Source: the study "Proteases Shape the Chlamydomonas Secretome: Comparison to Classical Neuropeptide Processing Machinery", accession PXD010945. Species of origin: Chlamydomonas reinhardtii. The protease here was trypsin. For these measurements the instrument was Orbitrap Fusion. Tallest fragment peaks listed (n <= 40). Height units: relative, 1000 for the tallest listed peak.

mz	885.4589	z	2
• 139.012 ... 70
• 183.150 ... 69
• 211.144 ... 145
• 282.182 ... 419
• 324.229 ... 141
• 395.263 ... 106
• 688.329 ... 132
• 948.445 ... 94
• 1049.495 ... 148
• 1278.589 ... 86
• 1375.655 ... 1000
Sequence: LPLAPASATGSGAATNTGGR
Match confidence: 0.90
Alternative assignments: none
Elemental formula: C73H124N24O27 | Theoretical neutral mass: 1768.9068 Da | Mass error: -2.0 ppm | Cleavages seen: 6 of 19 | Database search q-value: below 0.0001 | Source protein: F5/8 type C domain-containing protein (CHLRE_11g467632v5, A0A2K3D7I5) | Location: 131-150 | Protein's organism: Chlamydomonas reinhardtii | Order taken from the database: L1-P2, A6-A8, G10-R20
Identified fragments:
mz,ion
183.150,a2
211.144,b2
282.182,int PLA
324.229,b3
395.263,b4
688.329,y16(2+)
948.445,y11
1049.495,y12
1278.589,y15
1375.655,y16